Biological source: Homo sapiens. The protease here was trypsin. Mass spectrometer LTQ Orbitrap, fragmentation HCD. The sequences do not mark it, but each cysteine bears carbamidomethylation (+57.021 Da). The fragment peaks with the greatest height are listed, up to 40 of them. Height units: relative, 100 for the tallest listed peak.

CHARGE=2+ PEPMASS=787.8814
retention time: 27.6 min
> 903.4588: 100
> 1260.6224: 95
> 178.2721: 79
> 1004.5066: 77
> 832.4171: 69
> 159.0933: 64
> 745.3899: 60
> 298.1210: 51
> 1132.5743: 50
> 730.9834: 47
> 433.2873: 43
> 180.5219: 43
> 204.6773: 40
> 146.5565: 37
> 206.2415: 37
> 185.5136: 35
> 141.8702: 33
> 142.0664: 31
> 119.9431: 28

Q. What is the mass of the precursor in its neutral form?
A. Take the m/z, subtract 1.00728, multiply what remains by 2, and you get 1573.748 Da.

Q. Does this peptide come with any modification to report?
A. No reportable modification.

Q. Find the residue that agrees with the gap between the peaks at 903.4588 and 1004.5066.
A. Spacing 101.0478 -> threonine (T), residue mass 101.0477.

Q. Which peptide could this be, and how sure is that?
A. WQQQTASAEEQLR, firm

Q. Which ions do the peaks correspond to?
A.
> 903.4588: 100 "y(8)"
> 1260.6224: 95 "y(11)"
> 178.2721: 79 "unknown"
> 1004.5066: 77 "y(9)"
> 832.4171: 69 "y(7)"
> 159.0933: 64 "imm W"
> 745.3899: 60 "y(6)"
> 298.1210: 51 "b(2)-NH3"
> 1132.5743: 50 "y(10)"
> 730.9834: 47 "unknown"
> 433.2873: 43 "unknown"
> 180.5219: 43 "unknown"
> 204.6773: 40 "unknown"
> 146.5565: 37 "unknown"
> 206.2415: 37 "unknown"
> 185.5136: 35 "unknown"
> 141.8702: 33 "unknown"
> 142.0664: 31 "unknown"
> 119.9431: 28 "unknown"

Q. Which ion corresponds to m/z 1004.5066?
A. At m/z 1004.5066 the ion is y(9), which denotes the last 9 residues (TASAEEQLR), charge 1+.

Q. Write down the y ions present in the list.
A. y6, y7, y8, y9, y10 and y11.

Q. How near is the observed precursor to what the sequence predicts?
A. Referenced to the computed m/z of 787.8815, the error is -0.1 ppm.

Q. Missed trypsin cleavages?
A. Count: 0.